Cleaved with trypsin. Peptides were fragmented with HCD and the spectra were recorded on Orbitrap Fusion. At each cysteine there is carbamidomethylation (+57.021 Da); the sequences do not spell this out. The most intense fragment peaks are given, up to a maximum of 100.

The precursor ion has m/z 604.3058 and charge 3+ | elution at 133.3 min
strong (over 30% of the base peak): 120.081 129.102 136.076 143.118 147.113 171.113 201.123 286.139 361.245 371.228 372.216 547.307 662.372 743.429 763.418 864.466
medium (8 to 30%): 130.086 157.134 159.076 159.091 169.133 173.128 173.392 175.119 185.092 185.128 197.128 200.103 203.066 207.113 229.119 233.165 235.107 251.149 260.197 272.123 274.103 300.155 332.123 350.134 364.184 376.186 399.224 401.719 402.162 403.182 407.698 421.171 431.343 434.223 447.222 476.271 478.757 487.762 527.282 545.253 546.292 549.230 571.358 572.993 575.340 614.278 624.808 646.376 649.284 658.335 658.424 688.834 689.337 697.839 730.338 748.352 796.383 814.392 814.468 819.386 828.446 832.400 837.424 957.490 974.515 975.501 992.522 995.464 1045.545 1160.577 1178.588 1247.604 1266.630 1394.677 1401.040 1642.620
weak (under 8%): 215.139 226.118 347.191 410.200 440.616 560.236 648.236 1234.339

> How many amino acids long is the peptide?
It contains 17 residues.

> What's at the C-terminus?
Lysine, K.

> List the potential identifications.
VADIFSDAQTTSVDTLK (confident, 99%)

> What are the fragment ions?
| m/z | ion |
|---|---|
| 147.113 | y1 +K |
| 260.197 | y2 +L |
| 361.245 | y3 +T |
| 476.271 | y4 +D |
| 575.340 | y5 +V |
| 662.372 | y6 +S |
| 763.418 | y7 +T |
| 864.466 | y8 +T |
| 992.522 | y9 +Q |
| 1178.588 | y11 +DA |
| 171.113 | b2 +VA |
| 286.139 | b3 +D |
| 399.224 | b4 +I |
| 546.292 | b5 +F |
| 748.352 | b7 +SD |
| 819.386 | b8 +A |
| 129.102 | y1-H2O |
| 130.086 | y1-NH3 |
| 974.515 | y9-H2O |
| 975.501 | y9-NH3 |
| 487.762 | y9-H2O^2 |
| 1045.545 | y10-H2O |
| 1160.577 | y11-H2O |
| 1247.604 | y12-H2O |
| 1394.677 | y13-H2O |
| 697.839 | y13-H2O^2 |
| 730.338 | b7-H2O |
| 143.118 | a2 |
| 371.228 | a4 |
| 197.128 | int TL-H2O |
| 200.103 | int AQ |
| 201.123 | int DI-CO |
| 203.066 | int SD |
| 207.113 | int FS-CO |
| 215.139 | int TL |
| 229.119 | int DI |
| 235.107 | int FS |
| 274.103 | int SDA |
| 300.155 | int ADI |
| 332.123 | int FSD-H2O |
| 350.134 | int FSD |
| 376.186 | int DIF |
| 402.162 | int SDAQ |
| 403.182 | int TSVD |
| 421.171 | int FSDA |
| 447.222 | int ADIF |
| 120.081 | immonium F |

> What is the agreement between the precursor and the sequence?
The error is -2.2 ppm, given a calculated m/z of 604.3072.